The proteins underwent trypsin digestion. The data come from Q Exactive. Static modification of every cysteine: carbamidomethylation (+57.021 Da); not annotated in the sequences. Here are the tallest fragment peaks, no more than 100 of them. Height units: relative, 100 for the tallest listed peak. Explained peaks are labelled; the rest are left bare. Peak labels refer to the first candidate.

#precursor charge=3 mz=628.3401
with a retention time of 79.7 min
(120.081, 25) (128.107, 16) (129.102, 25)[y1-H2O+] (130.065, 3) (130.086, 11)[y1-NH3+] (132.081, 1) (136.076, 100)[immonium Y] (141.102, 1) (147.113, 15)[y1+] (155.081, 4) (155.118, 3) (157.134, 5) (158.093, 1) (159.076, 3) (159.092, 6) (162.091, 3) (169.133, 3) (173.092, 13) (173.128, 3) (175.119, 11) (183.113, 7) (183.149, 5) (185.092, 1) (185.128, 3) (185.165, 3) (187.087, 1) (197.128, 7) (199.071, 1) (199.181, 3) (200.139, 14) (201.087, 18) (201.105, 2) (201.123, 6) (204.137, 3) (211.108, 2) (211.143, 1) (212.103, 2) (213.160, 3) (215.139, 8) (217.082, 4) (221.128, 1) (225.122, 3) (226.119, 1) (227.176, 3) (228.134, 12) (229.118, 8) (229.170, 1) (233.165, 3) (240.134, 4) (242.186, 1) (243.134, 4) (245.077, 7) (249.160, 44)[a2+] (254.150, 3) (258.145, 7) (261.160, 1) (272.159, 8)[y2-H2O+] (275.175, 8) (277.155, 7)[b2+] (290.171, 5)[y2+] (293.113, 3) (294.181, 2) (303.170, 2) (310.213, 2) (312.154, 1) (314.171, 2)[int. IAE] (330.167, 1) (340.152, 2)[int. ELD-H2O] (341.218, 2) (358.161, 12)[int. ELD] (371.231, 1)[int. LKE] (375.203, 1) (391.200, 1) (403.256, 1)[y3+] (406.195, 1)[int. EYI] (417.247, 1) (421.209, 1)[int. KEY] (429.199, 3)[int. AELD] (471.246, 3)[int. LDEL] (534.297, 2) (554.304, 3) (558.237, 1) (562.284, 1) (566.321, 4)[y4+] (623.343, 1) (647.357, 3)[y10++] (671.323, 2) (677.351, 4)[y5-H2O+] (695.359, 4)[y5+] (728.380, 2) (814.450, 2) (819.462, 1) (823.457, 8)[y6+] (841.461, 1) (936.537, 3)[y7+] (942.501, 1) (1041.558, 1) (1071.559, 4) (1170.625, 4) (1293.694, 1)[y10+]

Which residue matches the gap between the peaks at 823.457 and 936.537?
Subtraction gives 113.080, which matches the residue mass of leucine or isoleucine (L/I) (113.084).

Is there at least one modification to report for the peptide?
Yes. Modification list: methylation on E14.

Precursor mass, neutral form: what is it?
Mass (neutral) 1881.998 Da, computed as (m/z − 1.00728) × 3.

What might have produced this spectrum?
YIAELDELLKEYIE[+14.0157]K
Chance of being right: 0.90

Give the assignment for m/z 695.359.
At m/z 695.359: y5+, corresponding to the last 5 residues (EYIEK), charge 1+.

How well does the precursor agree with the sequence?
Error +0.5 ppm vs. calculated m/z 628.3398.

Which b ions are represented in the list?
b2.